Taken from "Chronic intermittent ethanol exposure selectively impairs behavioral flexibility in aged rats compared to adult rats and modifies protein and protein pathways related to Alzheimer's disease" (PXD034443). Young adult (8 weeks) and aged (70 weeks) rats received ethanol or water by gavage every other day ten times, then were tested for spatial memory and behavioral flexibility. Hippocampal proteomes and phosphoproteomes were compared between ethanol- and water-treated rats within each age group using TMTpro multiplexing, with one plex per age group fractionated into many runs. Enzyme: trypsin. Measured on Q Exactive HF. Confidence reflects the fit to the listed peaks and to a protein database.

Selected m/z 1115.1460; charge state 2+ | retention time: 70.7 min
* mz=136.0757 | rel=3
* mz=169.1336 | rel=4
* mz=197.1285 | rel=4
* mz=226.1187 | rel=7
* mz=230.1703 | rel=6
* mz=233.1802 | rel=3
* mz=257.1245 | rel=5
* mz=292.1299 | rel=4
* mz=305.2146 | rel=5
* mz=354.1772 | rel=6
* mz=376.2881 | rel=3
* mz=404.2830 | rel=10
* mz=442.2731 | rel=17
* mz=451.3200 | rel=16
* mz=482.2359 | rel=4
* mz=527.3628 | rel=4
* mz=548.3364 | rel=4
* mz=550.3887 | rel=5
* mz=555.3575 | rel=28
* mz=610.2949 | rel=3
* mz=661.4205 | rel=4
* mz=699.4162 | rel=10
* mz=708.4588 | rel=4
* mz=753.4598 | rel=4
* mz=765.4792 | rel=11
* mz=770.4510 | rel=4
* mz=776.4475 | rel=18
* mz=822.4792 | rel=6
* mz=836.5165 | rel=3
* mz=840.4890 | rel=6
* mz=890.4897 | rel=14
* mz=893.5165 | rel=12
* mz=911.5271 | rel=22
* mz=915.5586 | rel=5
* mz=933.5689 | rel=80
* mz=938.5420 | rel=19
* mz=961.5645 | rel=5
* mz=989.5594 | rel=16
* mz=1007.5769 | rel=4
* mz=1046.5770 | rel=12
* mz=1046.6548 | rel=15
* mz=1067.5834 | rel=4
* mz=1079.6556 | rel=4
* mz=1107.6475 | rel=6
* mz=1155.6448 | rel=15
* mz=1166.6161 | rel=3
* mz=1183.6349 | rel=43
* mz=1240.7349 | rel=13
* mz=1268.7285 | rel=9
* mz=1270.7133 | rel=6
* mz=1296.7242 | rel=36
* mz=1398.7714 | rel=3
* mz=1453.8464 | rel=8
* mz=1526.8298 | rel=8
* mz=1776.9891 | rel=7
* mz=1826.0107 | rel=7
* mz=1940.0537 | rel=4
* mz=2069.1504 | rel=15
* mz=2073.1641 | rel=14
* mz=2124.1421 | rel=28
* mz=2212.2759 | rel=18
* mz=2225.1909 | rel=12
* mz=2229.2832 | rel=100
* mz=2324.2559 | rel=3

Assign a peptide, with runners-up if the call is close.
[+304.2071]-VGSLDNVGHLPAGGTVK[+304.2071] [99%]

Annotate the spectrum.
451.3200 -> y1; 550.3887 -> y2; 708.4588 -> y4; 765.4792 -> y5; 836.5165 -> y6; 933.5689 -> y7; 1046.6548 -> y8; 1240.7349 -> y10; 1453.8464 -> y12; 1826.0107 -> y16; 404.2830 -> b1; 548.3364 -> b3; 661.4205 -> b4; 776.4475 -> b5; 890.4897 -> b6; 989.5594 -> b7; 1046.5770 -> b8; 1183.6349 -> b9; 1296.7242 -> b10; 915.5586 -> y7-18; 1166.6161 -> b9-17; 376.2881 -> a1; 961.5645 -> a7; 1155.6448 -> a9; 1268.7285 -> a10; 2229.2832 -> precursor; 226.1187 -> int(PAG); 305.2146 -> whole tag

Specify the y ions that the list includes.
y1, y2, y4, y5, y6, y7, y8, y10, y12 and y16.